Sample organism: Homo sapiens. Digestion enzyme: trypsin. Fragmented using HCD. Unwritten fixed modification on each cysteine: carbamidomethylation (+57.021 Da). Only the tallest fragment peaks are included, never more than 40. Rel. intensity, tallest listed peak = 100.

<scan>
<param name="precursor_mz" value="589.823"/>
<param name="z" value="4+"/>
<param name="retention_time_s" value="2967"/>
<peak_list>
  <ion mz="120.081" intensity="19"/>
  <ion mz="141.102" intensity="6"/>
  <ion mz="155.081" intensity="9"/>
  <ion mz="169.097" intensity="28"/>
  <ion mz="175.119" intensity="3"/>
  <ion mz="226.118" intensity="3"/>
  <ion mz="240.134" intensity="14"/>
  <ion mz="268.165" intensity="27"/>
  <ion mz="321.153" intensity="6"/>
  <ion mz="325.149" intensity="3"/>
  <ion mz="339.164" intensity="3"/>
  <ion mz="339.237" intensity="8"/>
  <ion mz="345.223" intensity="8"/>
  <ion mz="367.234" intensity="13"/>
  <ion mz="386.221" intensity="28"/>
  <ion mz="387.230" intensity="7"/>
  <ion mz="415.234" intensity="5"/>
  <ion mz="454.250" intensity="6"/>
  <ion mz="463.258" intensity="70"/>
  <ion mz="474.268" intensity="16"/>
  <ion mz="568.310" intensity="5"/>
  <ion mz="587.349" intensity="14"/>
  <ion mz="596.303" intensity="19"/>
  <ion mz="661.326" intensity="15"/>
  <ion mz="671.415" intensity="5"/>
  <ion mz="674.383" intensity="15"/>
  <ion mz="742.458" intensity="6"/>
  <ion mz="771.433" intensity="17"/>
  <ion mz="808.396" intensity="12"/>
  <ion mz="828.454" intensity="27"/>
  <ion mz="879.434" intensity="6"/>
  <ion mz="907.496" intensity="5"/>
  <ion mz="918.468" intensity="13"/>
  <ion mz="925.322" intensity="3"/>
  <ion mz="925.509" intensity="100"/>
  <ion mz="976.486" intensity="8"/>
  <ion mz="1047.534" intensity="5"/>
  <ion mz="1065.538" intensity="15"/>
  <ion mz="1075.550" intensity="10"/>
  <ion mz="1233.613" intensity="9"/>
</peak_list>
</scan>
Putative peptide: VSAPPSGPPQFPAVVPGPSLEVAR (prob. 0.99)
From protein: NF-kappa-B inhibitor delta (NFKBID, Q8NI38)
Position in protein: 8-31
Protein's organism: Homo sapiens
Neutral mass: 2355.263 Da
Assigned peaks:
immonium F 120.08
GP internal 155.08
b(2)-H2O 169.10
y(1) 175.12
PQ internal 226.12
b(3)-H2O 240.13
PAV internal 268.17
PPSG internal 339.16
y(3) 345.22
PAVV internal 367.23
y(7)^2 386.22
FPAV internal 415.23
y(9)-H2O^2 454.25
y(9)^2 463.26
y(4) 474.27
a(7) 568.31
y(5) 587.35
b(7) 596.30
y(6) 674.38
y(7) 771.43
y(8) 828.45
y(9)-H2O 907.50
b(10) 918.47
y(9) 925.51
b(11)-H2O 1047.53
b(11) 1065.54
b(13) 1233.61